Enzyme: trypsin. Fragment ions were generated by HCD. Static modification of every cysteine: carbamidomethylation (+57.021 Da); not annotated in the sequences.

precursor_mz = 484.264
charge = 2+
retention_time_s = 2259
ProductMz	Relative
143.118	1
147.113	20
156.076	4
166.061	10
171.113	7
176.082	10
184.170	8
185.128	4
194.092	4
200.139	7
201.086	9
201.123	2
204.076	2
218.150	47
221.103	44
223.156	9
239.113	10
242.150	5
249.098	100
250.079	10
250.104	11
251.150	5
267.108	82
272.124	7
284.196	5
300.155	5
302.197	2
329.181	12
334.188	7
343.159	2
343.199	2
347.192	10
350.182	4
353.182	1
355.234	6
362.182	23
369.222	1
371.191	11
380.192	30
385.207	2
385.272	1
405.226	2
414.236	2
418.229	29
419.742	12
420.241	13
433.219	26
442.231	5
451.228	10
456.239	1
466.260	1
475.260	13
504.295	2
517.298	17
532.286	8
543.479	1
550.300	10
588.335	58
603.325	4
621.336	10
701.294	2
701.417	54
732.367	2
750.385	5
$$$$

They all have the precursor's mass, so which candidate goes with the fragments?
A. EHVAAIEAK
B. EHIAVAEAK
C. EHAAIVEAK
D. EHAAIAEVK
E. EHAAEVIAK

Answer: B, EHIAVAEAK. Per candidate, the matched b and y ions number 8 for A, 14 for B, 8 for C, 4 for D and 6 for E.

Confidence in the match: 0.99
Assigned peaks: 143.118 -> internal AV-CO | 147.113 -> y1 | 171.113 -> internal AV | 185.128 -> internal IA | 200.139 -> y2-H2O | 201.086 -> internal AE | 201.123 -> y2-NH3 | 218.150 -> y2 | 223.156 -> internal HI-CO | 239.113 -> a2 | 242.150 -> internal AVA | 249.098 -> b2-H2O | 251.150 -> internal HI | 267.108 -> b2 | 272.124 -> internal AEA | 284.196 -> internal IAV | 300.155 -> internal VAE | 329.181 -> y3-H2O | 347.192 -> y3 | 355.234 -> internal IAVA | 362.182 -> b3-H2O | 371.191 -> internal AVAE | 380.192 -> b3 | 418.229 -> y4 | 419.742 -> y8 2+ | 420.241 -> y8 2+ M+1 | 433.219 -> b4-H2O | 451.228 -> b4 | 475.260 -> parent-H2O 2+ | 517.298 -> y5 | 532.286 -> b5-H2O | 550.300 -> b5 | 588.335 -> y6 | 603.325 -> b6-H2O | 621.336 -> b6 | 701.417 -> y7 | 732.367 -> b7-H2O | 750.385 -> b7